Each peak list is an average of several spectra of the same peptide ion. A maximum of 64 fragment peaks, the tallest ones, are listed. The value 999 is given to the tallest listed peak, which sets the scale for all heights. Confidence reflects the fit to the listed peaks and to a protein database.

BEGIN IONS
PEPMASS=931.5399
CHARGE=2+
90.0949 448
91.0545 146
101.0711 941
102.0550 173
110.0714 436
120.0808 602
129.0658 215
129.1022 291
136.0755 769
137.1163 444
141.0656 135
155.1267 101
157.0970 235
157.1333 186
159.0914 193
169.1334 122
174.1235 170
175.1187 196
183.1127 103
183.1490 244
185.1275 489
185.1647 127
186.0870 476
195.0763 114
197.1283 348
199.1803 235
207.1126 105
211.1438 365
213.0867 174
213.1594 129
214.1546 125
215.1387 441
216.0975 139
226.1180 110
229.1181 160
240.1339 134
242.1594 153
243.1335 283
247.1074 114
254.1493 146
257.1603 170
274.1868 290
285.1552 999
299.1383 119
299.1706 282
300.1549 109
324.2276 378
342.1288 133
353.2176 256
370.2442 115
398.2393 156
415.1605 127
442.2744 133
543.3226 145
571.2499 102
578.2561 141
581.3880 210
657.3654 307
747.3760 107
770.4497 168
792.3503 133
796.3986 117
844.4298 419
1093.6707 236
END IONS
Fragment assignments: {"y1 +K[Label:13C(6)15N(2)]": 155.1267, "y2 +S": 242.1594, "y4 +SL": 442.2744, "y5 +T": 543.3226, "y6 +N": 657.3654, "y7 +I": 770.4497, "y10 +PLL": 1093.6707, "b2 +VG": 157.0970, "b3 +Q": 285.1552, "b4 +I": 398.2393, "y1-H2O": 137.1163, "a2": 129.1022, "a3": 257.1603, "a4": 370.2442, "Imm-Q": 101.0711, "Imm-E": 102.0550}
Candidates, best first:
- VGQILEEPLLINTSLSK[Label:13C(6)15N(2)] [almost certain, 99%]
Monoisotopic mass: 1861.0652 Da | Protein: Dipeptide transport ATP-binding protein DppF (dppF, P37313) | Position in protein: 118-134 | Stretches of unproven order: V1-G2, L5-E7, P8-L10, S14-L15

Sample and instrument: The origin of the sample is Escherichia coli. MS2 fragmentation method: HCD.